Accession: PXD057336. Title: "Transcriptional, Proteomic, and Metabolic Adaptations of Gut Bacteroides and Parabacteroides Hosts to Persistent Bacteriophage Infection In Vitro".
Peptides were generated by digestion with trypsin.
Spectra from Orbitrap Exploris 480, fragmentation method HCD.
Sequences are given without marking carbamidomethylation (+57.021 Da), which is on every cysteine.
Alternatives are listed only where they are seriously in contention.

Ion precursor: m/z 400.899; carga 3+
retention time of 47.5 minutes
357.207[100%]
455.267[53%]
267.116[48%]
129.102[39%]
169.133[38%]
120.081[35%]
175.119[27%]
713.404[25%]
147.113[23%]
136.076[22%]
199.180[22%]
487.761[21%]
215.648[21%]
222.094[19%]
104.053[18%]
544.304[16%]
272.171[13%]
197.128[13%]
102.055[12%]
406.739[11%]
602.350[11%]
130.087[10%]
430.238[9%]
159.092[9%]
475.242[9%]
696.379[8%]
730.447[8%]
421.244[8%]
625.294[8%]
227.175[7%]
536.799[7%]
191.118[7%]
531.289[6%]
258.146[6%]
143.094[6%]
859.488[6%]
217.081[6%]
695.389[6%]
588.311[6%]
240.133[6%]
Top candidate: LLDEKVNIEK, 99%
Calculated mass: 1199.6762 Da
Share of listed intensity explained: 26%
Backbone bonds with an ion: 6 of 9
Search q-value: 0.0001
Observed mass: 1199.675 Da
Stretches of unproven order: V6-E9
Annotation:
357.207[100%] ?
455.267[53%] ?
267.116[48%] ?
129.102[39%] y1-18
169.133[38%] ?
120.081[35%] ?
175.119[27%] ?
713.404[25%] ?
147.113[23%] y1
136.076[22%] ?
199.180[22%] a2
487.761[21%] y8^2
215.648[21%] ?
222.094[19%] ?
104.053[18%] ?
544.304[16%] y9^2
272.171[13%] ?
197.128[13%] ?
102.055[12%] E immonium
406.739[11%] ?
602.350[11%] y5
130.087[10%] y1-17
430.238[9%] ?
159.092[9%] ?
475.242[9%] ?
696.379[8%] ?
730.447[8%] y6
421.244[8%] y7-18^2
625.294[8%] ?
227.175[7%] b2
536.799[7%] ?
191.118[7%] ?
531.289[6%] ?
258.146[6%] y2-18
143.094[6%] ?
859.488[6%] y7
217.081[6%] ?
695.389[6%] ?
588.311[6%] ?
240.133[6%] ?